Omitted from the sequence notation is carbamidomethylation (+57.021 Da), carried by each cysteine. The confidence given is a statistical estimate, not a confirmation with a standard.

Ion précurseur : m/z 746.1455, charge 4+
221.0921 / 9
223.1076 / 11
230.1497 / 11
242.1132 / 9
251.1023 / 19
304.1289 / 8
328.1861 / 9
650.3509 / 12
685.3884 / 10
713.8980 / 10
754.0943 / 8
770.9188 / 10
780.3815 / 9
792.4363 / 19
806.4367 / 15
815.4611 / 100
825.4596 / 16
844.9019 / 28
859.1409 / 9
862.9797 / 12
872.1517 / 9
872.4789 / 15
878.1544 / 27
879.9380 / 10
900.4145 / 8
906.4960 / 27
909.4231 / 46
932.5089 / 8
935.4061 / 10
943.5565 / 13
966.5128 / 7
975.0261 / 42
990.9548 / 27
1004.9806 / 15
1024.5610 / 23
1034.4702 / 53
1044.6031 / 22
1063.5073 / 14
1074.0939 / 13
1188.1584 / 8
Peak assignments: y7 815.46, y8 943.56, y9 1044.60, y12²⁺ 685.39, y13²⁺ 713.90, y14²⁺ 770.92, y15²⁺ 806.44, y16²⁺ 862.98, y17²⁺ 906.50, y18²⁺ 975.03, y18³⁺ 650.35, y19²⁺ 1024.56, y20²⁺ 1074.09, y21³⁺ 754.09, y22²⁺ 1188.16, y22³⁺ 792.44, y23³⁺ 825.46, y24³⁺ 859.14, y25³⁺ 878.15, y26³⁺ 932.51, y18-NH3²⁺ 966.51, int(YG) 221.09, int(TK) 230.15, int(VDI) 328.19
Leading candidate: ADYGTVDIVVHSLANGPEVTKPLLETSR
How sure: 99%
Mods: none
Share of listed intensity explained: 60%
Bonds covered: 18 of 27
Protein: Enoyl-(Acyl carrier protein) reductase (Esi_0036_0144, D8LLF7)
Location: 170-197
Precursor neutral mass: 2980.553 Da

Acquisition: The sample comes from Ectocarpus siliculosus. Conditions of this sample: strain: Ec32; material: histones from isolated nuclei; extract: acid-extracted histones, SDS-PAGE gel band, protease digest. Digest: trypsin. These are HCD spectra acquired on Q Exactive HF-X.